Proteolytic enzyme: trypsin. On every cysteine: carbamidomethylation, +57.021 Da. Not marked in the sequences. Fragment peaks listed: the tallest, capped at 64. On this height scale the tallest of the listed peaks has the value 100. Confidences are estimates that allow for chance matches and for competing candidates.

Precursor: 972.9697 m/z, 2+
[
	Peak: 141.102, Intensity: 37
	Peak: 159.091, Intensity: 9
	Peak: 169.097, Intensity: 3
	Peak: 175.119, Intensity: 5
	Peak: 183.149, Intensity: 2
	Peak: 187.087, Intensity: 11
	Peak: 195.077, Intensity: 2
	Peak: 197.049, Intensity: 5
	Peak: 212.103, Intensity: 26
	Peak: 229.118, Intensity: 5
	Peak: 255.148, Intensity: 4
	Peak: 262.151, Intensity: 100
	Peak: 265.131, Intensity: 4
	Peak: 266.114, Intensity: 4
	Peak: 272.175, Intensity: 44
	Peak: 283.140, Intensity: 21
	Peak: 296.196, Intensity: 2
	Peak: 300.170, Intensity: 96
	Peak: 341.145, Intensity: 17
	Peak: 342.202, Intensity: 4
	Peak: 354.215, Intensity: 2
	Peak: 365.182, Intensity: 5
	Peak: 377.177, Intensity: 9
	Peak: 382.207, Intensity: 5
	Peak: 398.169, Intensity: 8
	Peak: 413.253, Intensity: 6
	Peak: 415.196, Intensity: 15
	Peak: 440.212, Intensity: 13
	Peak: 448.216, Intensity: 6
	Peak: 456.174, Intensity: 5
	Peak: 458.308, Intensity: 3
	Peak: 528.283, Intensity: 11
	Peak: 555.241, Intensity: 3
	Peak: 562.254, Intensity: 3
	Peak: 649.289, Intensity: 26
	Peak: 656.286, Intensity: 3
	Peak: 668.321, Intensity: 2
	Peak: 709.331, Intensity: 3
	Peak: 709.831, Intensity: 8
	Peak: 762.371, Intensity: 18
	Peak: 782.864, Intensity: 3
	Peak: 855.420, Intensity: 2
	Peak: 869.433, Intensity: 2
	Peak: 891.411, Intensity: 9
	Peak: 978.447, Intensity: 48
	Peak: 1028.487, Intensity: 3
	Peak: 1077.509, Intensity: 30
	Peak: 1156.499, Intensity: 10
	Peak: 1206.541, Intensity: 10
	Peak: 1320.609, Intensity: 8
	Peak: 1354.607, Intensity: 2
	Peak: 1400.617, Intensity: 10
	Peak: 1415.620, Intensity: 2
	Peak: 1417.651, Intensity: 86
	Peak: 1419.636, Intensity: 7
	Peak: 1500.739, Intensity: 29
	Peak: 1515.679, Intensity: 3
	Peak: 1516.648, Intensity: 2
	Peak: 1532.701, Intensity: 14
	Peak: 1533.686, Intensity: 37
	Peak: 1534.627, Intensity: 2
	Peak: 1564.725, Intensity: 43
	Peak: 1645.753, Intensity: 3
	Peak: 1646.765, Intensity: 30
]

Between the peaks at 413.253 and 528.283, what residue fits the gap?
The match is aspartate (D): gap 115.030, residue mass 115.027.

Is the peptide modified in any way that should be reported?
Yes, report deamidation on N15.

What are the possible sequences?
IWLDPNEVSEISNAN[+0.9840]SR
Confidence: 99%

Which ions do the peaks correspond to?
[(262.151, "y2"), (300.170, "b2"), (1417.651, "y13"), (978.447, "y9"), (272.175, "a2"), (1077.509, "y10"), (212.103, "internal PN"), (649.289, "y6"), (762.371, "y7"), (341.145, "internal PNE"), (415.196, "internal WLD"), (1532.701, "y14"), (440.212, "internal LDPN"), (528.283, "b4"), (1400.617, "y13-NH3"), (1206.541, "y11"), (159.091, "imm W"), (891.411, "y8"), (377.177, "y3"), (1320.609, "y12"), (413.253, "b3"), (448.216, "y4"), (456.174, "internal DPNE"), (229.118, "internal LD"), (175.119, "y1"), (562.254, "y5"), (1645.753, "y15"), (709.331, "y13++"), (1515.679, "y14-NH3"), (656.286, "internal PNEVSE")]

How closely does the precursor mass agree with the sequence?
Against the calculated m/z of 972.9685, the error is +1.2 ppm.

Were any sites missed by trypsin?
None.

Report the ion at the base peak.
That peak, m/z 262.151, is y2: the last 2 residues (SR), charge 1+.